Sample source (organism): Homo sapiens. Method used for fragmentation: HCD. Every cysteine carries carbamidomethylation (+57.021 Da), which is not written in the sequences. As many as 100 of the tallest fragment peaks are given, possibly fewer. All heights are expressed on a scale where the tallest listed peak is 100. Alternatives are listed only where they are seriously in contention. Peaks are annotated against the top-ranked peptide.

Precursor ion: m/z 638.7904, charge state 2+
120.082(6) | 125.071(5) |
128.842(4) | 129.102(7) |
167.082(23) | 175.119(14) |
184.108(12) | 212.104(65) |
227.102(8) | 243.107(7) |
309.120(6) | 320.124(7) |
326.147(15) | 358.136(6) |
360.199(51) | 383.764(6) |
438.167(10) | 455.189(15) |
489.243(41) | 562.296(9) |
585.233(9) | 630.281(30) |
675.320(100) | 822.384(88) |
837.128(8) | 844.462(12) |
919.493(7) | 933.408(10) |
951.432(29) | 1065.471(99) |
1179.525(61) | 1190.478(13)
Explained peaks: [(175.119, "y1"), (360.199, "y3"), (489.243, "y4"), (675.320, "y5"), (822.384, "y6"), (951.432, "y7"), (1065.471, "y8"), (1179.525, "y9"), (212.104, "b2"), (326.147, "b3"), (455.189, "b4"), (309.120, "b3-NH3"), (438.167, "b4-NH3"), (585.233, "b5-NH3"), (184.108, "a2"), (630.281, "prec-NH3 2+"), (358.136, "internal NNE"), (120.082, "Imm-F")]
Sequence: PNNEFWEANR
ID confidence: firm
Modified residues: none | Precursor error: +2.3 ppm | Matched intensity: 84% | Bonds covered: 8 of 9 | Neutral mass: 1275.566 Da